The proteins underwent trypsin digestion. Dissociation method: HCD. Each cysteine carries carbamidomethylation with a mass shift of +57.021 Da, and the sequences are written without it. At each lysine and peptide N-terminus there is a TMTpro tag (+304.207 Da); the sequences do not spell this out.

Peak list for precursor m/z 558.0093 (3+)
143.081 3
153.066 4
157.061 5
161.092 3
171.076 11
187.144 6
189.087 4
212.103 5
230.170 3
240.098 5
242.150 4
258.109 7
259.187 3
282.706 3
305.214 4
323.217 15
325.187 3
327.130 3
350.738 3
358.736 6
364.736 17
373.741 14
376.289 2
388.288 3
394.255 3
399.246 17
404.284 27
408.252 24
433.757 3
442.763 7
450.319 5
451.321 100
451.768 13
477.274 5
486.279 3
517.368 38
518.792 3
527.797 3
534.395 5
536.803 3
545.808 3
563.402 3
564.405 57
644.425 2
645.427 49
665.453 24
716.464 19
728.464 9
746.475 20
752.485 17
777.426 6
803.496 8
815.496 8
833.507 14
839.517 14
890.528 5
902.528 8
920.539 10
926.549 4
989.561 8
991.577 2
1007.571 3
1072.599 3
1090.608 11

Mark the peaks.
y1+ +K (451.321), y2+ +L (564.405), y2++ (282.706), y3+ +T (665.453), y4+ +S (752.485), y5+ +S (839.517), y6+ +S (926.549), b1+ +V (404.284), b2+ +L (517.368), b3+ +Q (645.427), b4+ +T (746.475), b5+ +S (833.507), b6+ +S (920.539), b7+ +S (1007.571), b4-H2O+ (728.464), b5-H2O+ (815.496), b6-H2O+ (902.528), b7-H2O+ (989.561), b8-H2O+ (1090.608), a1+ (376.289), internal-TS-CO (161.092), internal-TS-H2O (171.076), internal-TS (189.087), internal-LQ (242.150), cleaved tag (305.214)

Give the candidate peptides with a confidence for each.
#1 VLQTSSSTLK	near certain